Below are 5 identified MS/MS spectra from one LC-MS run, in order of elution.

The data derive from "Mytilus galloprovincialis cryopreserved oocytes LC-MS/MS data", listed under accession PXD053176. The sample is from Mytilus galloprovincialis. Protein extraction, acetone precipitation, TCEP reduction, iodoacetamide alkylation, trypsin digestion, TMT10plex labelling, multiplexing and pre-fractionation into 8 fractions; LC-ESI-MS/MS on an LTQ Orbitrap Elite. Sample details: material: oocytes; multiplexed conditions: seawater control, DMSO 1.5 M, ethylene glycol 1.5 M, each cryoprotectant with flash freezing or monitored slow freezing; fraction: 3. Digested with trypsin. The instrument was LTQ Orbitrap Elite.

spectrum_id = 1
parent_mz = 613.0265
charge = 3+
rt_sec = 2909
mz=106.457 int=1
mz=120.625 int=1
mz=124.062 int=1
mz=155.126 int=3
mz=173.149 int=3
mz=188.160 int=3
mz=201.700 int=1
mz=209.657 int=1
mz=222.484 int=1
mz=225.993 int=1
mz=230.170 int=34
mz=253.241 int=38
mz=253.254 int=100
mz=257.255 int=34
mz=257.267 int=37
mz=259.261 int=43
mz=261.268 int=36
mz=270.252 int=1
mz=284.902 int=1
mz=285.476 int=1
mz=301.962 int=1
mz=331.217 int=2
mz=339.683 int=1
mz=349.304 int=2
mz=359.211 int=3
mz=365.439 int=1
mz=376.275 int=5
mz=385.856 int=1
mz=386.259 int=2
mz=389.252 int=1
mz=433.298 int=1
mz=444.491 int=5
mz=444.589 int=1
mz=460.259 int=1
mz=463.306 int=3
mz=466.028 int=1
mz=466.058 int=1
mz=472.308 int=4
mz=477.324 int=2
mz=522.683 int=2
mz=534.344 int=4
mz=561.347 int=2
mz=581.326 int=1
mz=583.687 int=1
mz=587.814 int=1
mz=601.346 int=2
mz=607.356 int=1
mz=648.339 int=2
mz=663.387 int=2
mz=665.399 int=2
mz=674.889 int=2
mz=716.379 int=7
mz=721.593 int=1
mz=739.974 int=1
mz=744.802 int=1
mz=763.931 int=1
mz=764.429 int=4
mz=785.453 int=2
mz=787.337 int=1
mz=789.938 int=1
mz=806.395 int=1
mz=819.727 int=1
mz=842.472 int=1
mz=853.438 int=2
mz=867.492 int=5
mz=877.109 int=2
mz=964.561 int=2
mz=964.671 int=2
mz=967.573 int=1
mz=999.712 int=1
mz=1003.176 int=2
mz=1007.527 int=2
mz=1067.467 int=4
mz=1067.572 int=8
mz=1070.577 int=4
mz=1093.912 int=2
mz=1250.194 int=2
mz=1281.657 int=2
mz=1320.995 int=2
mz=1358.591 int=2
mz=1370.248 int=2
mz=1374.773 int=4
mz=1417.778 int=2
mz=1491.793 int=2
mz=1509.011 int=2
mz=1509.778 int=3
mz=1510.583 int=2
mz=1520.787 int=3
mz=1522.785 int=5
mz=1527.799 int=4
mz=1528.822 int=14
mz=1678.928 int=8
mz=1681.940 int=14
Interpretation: NK(+229.16)EDK(+229.16)TEASK(+229.16)
Match probability: 90%
Elemental formula: C70[13C]12H140N17[15N]3O26 | Protein: Major vault protein (MGAL_10B062589, A0A8B6C847) | Protein's organism: Mytilus galloprovincialis | Precursor neutral mass: 1836.058 Da
Marked peaks: 230.170 -> intact tag | 376.275 -> y1+ | 463.306 -> y2+ | 472.308 -> b2+ | 534.344 -> y3+ | 561.347 -> y6++ | 601.346 -> b3+ | 607.356 -> prec-NH3+++ | 663.387 -> y4+ | 716.379 -> b4+ | 764.429 -> y5+ | 1374.773 -> b8+

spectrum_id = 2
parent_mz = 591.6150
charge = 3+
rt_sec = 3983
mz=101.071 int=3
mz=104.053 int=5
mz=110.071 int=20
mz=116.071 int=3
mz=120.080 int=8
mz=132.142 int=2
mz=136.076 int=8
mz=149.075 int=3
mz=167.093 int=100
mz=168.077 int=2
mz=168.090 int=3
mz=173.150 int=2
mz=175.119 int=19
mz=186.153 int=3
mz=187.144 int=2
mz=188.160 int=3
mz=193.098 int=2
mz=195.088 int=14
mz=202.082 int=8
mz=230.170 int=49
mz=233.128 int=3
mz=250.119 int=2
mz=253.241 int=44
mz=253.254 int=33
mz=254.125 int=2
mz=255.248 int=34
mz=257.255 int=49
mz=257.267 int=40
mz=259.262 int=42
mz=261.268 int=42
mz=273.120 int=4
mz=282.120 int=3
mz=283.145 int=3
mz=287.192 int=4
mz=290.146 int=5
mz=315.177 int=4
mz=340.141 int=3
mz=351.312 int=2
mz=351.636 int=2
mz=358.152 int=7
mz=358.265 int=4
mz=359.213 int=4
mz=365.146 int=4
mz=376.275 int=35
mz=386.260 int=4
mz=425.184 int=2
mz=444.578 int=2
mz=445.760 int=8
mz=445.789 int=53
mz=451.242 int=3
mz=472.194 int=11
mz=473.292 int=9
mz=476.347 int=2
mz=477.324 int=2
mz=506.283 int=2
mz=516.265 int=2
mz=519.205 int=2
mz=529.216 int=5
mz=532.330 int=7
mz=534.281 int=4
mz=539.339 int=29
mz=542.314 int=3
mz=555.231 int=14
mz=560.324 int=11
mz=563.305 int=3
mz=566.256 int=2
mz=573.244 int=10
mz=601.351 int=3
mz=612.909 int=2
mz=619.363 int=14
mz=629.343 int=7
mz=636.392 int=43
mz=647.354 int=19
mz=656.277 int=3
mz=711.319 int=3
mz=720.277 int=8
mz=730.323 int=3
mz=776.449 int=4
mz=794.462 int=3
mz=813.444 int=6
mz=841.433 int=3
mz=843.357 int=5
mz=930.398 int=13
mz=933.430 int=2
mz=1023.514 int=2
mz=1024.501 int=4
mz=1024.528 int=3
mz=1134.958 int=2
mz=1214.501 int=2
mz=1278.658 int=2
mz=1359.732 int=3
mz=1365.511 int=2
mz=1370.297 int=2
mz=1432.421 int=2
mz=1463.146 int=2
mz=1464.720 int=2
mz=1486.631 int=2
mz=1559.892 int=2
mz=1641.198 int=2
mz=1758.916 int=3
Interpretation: HGYNTM(+15.99)MQGTPYK(+229.16)
Match probability: 95%
Elemental formula: C74[13C]4H118N19[15N]O23S2 | Precursor neutral mass: 1771.823 Da
Marked peaks: 101.071 -> Imm-Q | 104.053 -> Imm-M | 110.071 -> Imm-H | 136.076 -> Imm-Y | 167.093 -> a2+ | 195.088 -> b2+ | 230.170 -> intact tag | 340.141 -> b3-H2O+ | 351.636 -> b6-H2O++ | 358.152 -> b3+ | 358.265 -> y1-H2O+ | 376.275 -> y1+ | 472.194 -> b4+ | 539.339 -> y2+ | 555.231 -> b5-H2O+ | 573.244 -> b5+ | 619.363 -> y3-NH3+ | 636.392 -> y3+ | 656.277 -> b6-CH4SO+ | 720.277 -> b6+ | 776.449 -> y5-H2O+ | 794.462 -> y5+

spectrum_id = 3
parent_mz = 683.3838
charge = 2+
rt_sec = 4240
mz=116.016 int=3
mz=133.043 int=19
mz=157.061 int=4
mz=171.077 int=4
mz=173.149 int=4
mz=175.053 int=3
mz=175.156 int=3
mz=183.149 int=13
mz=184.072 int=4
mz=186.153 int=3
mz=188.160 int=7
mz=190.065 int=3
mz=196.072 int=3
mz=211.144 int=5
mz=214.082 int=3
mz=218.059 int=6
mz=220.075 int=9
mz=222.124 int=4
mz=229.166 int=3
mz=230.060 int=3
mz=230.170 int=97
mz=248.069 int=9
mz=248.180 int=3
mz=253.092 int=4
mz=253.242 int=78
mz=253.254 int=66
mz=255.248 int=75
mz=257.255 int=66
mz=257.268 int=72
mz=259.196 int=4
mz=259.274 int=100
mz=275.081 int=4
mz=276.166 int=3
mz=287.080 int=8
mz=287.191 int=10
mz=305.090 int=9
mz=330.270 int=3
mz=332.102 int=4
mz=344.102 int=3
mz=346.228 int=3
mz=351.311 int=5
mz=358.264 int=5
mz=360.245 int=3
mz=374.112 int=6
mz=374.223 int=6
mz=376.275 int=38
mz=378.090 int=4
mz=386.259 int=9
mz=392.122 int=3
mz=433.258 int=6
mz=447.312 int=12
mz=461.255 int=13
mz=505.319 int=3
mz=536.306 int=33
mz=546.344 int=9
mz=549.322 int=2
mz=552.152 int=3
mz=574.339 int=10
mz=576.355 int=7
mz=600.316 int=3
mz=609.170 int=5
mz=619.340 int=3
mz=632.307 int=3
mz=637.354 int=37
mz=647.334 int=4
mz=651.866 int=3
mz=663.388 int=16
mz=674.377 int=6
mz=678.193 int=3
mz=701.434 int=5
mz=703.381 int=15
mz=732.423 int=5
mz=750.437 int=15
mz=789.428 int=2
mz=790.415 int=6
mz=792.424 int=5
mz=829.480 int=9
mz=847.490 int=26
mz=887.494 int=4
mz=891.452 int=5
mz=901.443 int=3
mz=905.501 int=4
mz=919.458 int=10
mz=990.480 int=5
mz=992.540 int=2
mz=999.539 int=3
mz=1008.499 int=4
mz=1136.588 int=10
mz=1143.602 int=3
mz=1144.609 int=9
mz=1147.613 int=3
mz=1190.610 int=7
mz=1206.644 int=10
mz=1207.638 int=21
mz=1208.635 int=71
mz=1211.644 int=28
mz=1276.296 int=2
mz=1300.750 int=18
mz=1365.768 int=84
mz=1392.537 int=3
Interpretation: (+229.16)-GSSLQ(+0.98)SEAK(+229.16)
Match probability: 90%
Elemental formula: C52[13C]8H102N12[15N]2O21 | Protein: Vitellogenin (MGAL_10B083961, A0A8B6F3S5) | Protein's organism: Mytilus galloprovincialis | Precursor neutral mass: 1364.753 Da
Marked peaks: 230.170 -> intact tag | 259.196 -> a1+ | 287.191 -> b1+ | 346.228 -> a2+ | 358.264 -> y1-H2O+ | 374.223 -> b2+ | 376.275 -> y1+ | 433.258 -> a3+ | 447.312 -> y2+ | 461.255 -> b3+ | 546.344 -> a4+ | 574.339 -> b4+ | 576.355 -> y3+ | 663.388 -> y4+ | 674.377 -> prec-H2O++ | 703.381 -> b5+ | 790.415 -> b6+ | 792.424 -> y5+ | 901.443 -> b7-H2O+ | 919.458 -> b7+ | 992.540 -> y7+ | 1365.768 -> prec+

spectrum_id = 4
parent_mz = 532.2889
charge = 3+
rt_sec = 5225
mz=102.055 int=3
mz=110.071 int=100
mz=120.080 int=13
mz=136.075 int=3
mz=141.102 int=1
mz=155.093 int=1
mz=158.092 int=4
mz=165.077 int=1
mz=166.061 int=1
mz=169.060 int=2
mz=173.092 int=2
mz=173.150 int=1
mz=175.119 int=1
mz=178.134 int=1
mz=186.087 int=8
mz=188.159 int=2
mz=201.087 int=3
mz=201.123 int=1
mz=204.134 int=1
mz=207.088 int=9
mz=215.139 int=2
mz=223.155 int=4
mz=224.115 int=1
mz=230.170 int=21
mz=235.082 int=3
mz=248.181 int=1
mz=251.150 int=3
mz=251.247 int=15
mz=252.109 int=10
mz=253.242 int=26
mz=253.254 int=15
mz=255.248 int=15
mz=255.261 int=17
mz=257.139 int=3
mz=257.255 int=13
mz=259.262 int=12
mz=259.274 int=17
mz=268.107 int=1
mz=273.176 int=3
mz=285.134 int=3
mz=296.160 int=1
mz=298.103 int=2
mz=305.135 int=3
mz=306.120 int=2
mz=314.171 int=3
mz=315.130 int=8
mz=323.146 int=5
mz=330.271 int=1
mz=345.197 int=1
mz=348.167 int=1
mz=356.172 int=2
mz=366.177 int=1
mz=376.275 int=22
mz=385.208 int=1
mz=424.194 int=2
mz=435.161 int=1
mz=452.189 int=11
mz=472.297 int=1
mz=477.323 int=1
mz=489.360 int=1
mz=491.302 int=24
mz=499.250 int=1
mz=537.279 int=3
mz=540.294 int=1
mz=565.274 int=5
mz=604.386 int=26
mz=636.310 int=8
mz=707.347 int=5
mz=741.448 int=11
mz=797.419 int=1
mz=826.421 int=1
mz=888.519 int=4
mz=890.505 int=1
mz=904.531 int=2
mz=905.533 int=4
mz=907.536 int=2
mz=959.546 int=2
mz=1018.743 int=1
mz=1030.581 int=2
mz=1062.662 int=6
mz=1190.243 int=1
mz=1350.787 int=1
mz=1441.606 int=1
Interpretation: HNAEIAAFHLDK(+229.16)
Match probability: 99%
Elemental formula: C69[13C]4H112N19[15N]O20 | Protein: FAM20 C-terminal domain-containing protein (MGAL_10B039958, A0A8B6DT47) | Protein's organism: Mytilus galloprovincialis | Precursor neutral mass: 1593.845 Da
Marked peaks: 102.055 -> Imm-E | 110.071 -> Imm-H | 120.080 -> Imm-F | 158.092 -> internal-NA-CO | 173.092 -> internal-AE-CO | 186.087 -> internal-NA | 201.087 -> internal-AE | 223.155 -> internal-HL-CO | 224.115 -> a2+ | 230.170 -> intact tag | 235.082 -> b2-NH3+ | 251.150 -> internal-HL | 252.109 -> b2+ | 257.139 -> internal-FH-CO | 285.134 -> internal-FH | 296.160 -> internal-AEI-H2O | 305.135 -> b3-H2O+ | 306.120 -> b3-NH3+ | 314.171 -> internal-AEI | 315.130 -> internal-NAE | 323.146 -> b3+ | 356.172 -> internal-AFH | 366.177 -> internal-HLD | 376.275 -> y1+ | 385.208 -> internal-AEIA | 424.194 -> a4+ | 435.161 -> b4-NH3+ | 452.189 -> b4+ | 491.302 -> y2+ | 537.279 -> a5+ | 565.274 -> b5+ | 604.386 -> y3+ | 636.310 -> b6+ | 707.347 -> b7+ | 741.448 -> y4+ | 888.519 -> y5+ | 959.546 -> y6+ | 1030.581 -> y7+

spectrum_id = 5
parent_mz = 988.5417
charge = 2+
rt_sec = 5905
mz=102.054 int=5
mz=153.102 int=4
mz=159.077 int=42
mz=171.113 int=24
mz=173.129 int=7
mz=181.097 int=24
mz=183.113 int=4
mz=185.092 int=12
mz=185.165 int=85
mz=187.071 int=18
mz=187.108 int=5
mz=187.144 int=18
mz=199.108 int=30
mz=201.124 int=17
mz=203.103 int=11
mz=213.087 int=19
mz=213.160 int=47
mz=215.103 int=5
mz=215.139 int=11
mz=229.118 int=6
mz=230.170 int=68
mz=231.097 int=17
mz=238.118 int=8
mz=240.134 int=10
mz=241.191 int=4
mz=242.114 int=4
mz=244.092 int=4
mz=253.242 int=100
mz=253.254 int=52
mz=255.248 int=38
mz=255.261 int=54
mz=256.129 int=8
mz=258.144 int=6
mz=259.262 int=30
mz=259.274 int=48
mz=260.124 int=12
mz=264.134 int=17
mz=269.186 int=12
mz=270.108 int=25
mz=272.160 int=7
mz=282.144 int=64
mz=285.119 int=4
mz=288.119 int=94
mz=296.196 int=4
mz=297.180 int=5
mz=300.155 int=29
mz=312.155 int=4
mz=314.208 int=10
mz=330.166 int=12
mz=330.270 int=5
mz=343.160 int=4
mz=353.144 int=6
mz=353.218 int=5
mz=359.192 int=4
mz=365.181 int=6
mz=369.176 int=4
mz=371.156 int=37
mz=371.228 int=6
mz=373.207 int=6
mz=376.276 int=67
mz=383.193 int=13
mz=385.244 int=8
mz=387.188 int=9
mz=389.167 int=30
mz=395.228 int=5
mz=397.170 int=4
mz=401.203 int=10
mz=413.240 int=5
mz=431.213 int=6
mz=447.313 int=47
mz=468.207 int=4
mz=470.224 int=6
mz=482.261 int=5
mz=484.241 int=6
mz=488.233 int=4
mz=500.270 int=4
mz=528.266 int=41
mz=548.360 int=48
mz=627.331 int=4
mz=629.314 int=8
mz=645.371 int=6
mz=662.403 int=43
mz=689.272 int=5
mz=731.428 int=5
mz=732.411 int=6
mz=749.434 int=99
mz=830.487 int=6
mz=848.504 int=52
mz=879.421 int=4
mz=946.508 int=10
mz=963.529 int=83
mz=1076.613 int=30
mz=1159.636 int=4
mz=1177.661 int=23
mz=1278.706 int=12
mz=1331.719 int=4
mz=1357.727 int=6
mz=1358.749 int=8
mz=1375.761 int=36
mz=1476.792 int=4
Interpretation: IVTGETPTTIDVSNTAK(+229.16)
Match probability: 99%
Elemental formula: C82[13C]4H147N20[15N]O31 | Protein: Hemicentin (MGAL_10B047027, A0A8B6FU41) | Protein's organism: Mytilus galloprovincialis | Precursor neutral mass: 1975.069 Da
Marked peaks: 102.054 -> Imm-E | 185.165 -> a2+ | 213.160 -> b2+ | 230.170 -> intact tag | 240.134 -> internal-VTG-H2O | 258.144 -> internal-VTG | 270.108 -> internal-TGE-H2O | 282.144 -> internal-TPT-H2O | 288.119 -> internal-TGE | 296.196 -> b3-H2O+ | 300.155 -> internal-TPT | 312.155 -> internal-TID-H2O | 314.208 -> b3+ | 330.166 -> internal-TID | 353.218 -> b4-H2O+ | 371.228 -> b4+ | 376.276 -> y1+ | 387.188 -> internal-VTGE | 389.167 -> internal-TGET | 401.203 -> internal-TPTT | 413.240 -> internal-PTTI | 431.213 -> internal-TTID | 447.313 -> y2+ | 482.261 -> b5-H2O+ | 500.270 -> b5+ | 528.266 -> internal-PTTID | 548.360 -> y3+ | 627.331 -> internal-PTTIDV | 645.371 -> y4-NH3+ | 662.403 -> y4+ | 731.428 -> y5-H2O+ | 732.411 -> y5-NH3+ | 749.434 -> y5+ | 830.487 -> y6-H2O+ | 848.504 -> y6+ | 946.508 -> y7-NH3+ | 963.529 -> y7+ | 1076.613 -> y8+ | 1177.661 -> y9+ | 1278.706 -> y10+ | 1375.761 -> y11+